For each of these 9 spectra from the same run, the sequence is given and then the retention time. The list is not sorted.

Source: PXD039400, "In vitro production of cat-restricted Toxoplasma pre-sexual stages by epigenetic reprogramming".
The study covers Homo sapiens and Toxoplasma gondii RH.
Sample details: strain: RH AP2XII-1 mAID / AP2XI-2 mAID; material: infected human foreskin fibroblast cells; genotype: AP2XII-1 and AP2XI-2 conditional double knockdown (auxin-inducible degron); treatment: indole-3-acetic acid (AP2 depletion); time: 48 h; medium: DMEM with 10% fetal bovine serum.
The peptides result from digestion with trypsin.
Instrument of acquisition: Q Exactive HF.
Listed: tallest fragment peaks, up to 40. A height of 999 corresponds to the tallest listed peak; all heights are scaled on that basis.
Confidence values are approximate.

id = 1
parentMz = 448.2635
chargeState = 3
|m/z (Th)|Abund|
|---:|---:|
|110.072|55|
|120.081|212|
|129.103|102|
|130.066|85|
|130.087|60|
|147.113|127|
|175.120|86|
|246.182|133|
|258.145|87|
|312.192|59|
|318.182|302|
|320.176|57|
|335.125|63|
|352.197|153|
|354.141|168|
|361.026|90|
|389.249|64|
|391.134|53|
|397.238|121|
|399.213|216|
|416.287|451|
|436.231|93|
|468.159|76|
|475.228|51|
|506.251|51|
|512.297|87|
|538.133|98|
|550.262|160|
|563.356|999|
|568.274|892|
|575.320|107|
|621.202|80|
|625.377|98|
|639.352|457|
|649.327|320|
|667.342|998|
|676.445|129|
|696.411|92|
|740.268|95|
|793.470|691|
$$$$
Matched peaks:
y1	147.11
y2	246.18
y4	416.29
y5	563.36
y6	676.45
b3	352.20
b5	568.27
b6	667.34
y1-H2O	129.10
y1-NH3	130.09
b5-H2O	550.26
b6-H2O	649.33
a6	639.35
int(LFG)	318.18
int(HTD)	354.14
imm. H	110.07
imm. F	120.08
Call: TLHTDVLFGLVK 99%
tR = 182.1 min

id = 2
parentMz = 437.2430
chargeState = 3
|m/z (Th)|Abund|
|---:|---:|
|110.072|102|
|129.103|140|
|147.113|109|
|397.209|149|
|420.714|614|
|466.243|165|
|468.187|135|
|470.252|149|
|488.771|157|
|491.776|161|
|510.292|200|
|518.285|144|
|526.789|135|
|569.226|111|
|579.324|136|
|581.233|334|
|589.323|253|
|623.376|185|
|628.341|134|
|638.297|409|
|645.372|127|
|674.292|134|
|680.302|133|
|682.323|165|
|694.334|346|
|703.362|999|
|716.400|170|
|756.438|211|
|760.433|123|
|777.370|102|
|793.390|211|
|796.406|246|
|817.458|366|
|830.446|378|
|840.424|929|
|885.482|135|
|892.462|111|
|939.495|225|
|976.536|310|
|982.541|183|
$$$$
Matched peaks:
y1	147.11
y4	518.29
y5	589.32
y6	703.36
y7	840.42
y7++	420.71
y8	939.50
y8++	470.25
y9++	526.79
y1-H2O	129.10
imm. H	110.07
Call: GTVLVHNAEELK 99%
tR = 53.9 min

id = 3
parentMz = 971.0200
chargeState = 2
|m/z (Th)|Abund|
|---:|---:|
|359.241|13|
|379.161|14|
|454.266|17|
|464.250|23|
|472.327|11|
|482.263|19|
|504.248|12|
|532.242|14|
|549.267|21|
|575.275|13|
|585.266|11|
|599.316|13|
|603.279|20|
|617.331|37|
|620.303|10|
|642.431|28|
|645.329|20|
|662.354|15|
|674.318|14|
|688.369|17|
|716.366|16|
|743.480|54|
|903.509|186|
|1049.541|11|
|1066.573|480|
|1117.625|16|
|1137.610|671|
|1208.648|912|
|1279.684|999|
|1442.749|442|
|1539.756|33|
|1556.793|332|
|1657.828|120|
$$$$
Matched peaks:
y3	359.24
y4	472.33
y6	642.43
y7	743.48
y8	903.51
y9	1066.57
y10	1137.61
y11	1208.65
y12	1279.68
y13	1442.75
y14	1556.79
y15	1657.83
b6	662.35
y9-NH3	1049.54
y14-NH3	1539.76
b5-NH3	482.26
b6-NH3	645.33
b7-NH3	716.37
int(TNY)	379.16
Call: IGLTNYAAAYC[Carbamidomethyl]TGLLLAR 99%
tR = 232.1 min

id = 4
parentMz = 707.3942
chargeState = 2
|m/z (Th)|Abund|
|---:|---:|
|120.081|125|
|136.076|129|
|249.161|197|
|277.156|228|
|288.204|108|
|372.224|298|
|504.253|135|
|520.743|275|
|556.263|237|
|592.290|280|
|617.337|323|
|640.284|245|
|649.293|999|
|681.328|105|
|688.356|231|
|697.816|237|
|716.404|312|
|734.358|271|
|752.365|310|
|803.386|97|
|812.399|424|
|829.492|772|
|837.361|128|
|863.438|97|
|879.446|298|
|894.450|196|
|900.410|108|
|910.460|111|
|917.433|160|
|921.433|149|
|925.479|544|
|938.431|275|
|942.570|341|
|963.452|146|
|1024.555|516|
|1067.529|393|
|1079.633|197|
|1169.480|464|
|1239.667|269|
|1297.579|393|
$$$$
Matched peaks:
y3	372.22
y6	812.40
y7	925.48
y8	1024.56
b2	277.16
a2	249.16
imm. Y	136.08
Call: YLIVLYYNPQK 99%
tR = 172.9 min

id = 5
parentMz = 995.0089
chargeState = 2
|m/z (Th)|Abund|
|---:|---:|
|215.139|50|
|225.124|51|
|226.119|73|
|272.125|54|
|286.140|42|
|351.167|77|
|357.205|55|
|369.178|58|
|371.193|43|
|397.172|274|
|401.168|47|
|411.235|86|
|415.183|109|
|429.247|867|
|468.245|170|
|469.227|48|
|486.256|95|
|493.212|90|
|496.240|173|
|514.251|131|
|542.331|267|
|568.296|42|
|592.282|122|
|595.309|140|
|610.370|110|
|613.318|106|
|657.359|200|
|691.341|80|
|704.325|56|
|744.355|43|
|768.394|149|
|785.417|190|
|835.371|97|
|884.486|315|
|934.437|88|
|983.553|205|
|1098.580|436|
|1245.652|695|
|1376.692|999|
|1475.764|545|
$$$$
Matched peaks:
y4	429.25
y5	542.33
y6	657.36
y7	785.42
y8	884.49
y9	983.55
y10	1098.58
y11	1245.65
y12	1376.69
y13	1475.76
b4	415.18
b5	514.25
b6	613.32
b7	744.36
y4-H2O	411.24
y7-NH3	768.39
b2-H2O	225.12
b4-H2O	397.17
b5-H2O	496.24
b6-H2O	595.31
a2	215.14
a5	486.26
int(PQ)	226.12
int(GDV)	272.13
int(LGD)	286.14
int(GDVV)	371.19
int(VMFD)	493.21
Call: ELGDVVMFDVVQDLPQGK 99%
tR = 261.6 min

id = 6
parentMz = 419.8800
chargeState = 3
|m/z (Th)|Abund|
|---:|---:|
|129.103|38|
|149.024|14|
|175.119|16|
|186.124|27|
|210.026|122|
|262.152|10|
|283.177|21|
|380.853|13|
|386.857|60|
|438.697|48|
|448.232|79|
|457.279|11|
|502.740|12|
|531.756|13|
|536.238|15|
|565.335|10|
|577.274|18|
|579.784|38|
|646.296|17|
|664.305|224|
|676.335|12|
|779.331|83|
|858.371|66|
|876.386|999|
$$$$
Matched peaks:
y1	175.12
y2	262.15
y3	448.23
y4	577.27
y5	664.31
y6	779.33
y7	876.39
y7++	438.70
y8++	502.74
y10++	579.78
y10+++	386.86
y5-H2O	646.30
y7-H2O	858.37
int(GK)	186.12
int(PGK)	283.18
Call: VPGKPDSEWSR 99%
tR = 47.9 min

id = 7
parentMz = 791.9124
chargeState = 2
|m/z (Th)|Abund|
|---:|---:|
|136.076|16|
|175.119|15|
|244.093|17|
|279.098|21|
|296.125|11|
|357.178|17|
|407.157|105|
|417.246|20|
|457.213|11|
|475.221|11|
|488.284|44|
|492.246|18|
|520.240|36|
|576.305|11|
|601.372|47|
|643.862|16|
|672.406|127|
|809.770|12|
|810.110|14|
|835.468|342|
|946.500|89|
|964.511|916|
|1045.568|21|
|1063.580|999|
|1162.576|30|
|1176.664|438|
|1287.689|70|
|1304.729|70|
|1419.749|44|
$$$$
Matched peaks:
y1	175.12
y3	417.25
y4	488.28
y5	601.37
y6	672.41
y7	835.47
y8	964.51
y9	1063.58
y10	1176.66
y11	1304.73
y12	1419.75
b2	279.10
b3	407.16
b4	520.24
y8-H2O	946.50
y9-H2O	1045.57
y11-NH3	1287.69
y11-H2O++	643.86
a4	492.25
int(DQ)	244.09
int(DQL)	357.18
imm. Y	136.08
Call: YDQLVEYALALER 99%
tR = 235.7 min

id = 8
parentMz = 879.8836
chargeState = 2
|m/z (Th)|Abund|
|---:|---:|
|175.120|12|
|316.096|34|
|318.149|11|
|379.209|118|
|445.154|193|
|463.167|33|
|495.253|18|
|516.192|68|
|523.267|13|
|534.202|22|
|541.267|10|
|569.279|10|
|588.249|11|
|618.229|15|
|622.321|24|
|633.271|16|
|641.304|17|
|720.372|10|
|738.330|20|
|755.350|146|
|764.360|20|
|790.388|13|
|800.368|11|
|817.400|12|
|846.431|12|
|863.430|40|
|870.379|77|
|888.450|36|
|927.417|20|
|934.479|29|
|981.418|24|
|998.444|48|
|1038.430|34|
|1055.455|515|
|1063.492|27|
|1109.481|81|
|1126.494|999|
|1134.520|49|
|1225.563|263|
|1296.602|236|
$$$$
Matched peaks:
y1	175.12
y3	379.21
y5	641.30
y6	755.35
y7	870.38
y8	998.44
y9	1055.46
y10	1126.49
y11	1225.56
y12	1296.60
b3	463.17
b4	534.20
b5	633.27
y6-NH3	738.33
y8-NH3	981.42
y9-NH3	1038.43
b3-H2O	445.15
b4-H2O	516.19
int(M[Oxidation]AV)	318.15
Call: EWM[Oxidation]AVAGQDNFDGFR 99%
tR = 120.7 min

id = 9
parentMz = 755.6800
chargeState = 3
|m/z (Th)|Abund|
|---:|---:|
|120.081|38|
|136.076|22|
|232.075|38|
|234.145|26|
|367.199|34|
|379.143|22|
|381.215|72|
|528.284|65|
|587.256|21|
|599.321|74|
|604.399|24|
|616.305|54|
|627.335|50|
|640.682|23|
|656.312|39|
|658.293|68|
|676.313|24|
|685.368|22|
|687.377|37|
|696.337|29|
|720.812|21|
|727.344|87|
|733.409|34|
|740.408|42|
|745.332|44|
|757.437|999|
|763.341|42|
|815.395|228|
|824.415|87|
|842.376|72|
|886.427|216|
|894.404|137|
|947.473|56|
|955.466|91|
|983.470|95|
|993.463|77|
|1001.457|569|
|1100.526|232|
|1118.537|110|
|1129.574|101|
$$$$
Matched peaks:
y2	234.15
y3	381.22
y4	528.28
y5	599.32
y7	815.40
y8	886.43
y9	1001.46
y10	1100.53
b2	232.08
b3	379.14
b6	676.31
b7	763.34
b7-H2O	745.33
int(PSLSIE)	627.34
imm. F	120.08
Call: AC[Carbamidomethyl]FPSLSIEC[Carbamidomethyl]VDASEAFFSK 99%
tR = 259.3 min